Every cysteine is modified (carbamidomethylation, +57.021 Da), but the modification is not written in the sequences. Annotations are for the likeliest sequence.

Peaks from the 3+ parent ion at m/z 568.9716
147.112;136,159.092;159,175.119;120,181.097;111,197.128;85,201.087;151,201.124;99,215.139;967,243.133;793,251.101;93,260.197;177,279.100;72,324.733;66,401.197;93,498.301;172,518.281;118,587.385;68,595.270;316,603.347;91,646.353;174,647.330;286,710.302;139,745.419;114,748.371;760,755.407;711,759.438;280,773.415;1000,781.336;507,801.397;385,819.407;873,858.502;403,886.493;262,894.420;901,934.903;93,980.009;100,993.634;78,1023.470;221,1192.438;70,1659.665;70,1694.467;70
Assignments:
- 147.112: y1
- 260.197: y2
- 518.281: y4
- 647.330: y5
- 748.371: y6
- 819.407: y7
- 498.301: b4
- 773.415: b7
- 886.493: b8
- 801.397: y7-18
- 401.197: y7-18^2+
- 755.407: b7-18
- 745.419: a7
- 858.502: a8
- 197.128: int. IT-18
- 201.124: int. SL
- 215.139: int. IT
- 243.133: int. EL
Match: DRIITSSLATEEELK, probability 99%
Modified residues: none | Theoretical neutral mass: 1703.8941 Da | Precursor mass error: -0.7 ppm | Bond coverage: 8 of 14 | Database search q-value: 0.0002 | Taxon: Caenorhabditis elegans | Residues the ladder does not order: D1-I4, T5-S7

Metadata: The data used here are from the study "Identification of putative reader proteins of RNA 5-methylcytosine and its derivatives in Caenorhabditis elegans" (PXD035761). The material is from Caenorhabditis elegans. Conditions of this sample: material: whole worm lysate, RNA bait pulldown; time: gravid adult; medium: NGM plates with E. coli HB101. For digestion, trypsin was used. Instrument used: Q Exactive. Charge deconvolution was applied to those fragments whose charge was readable.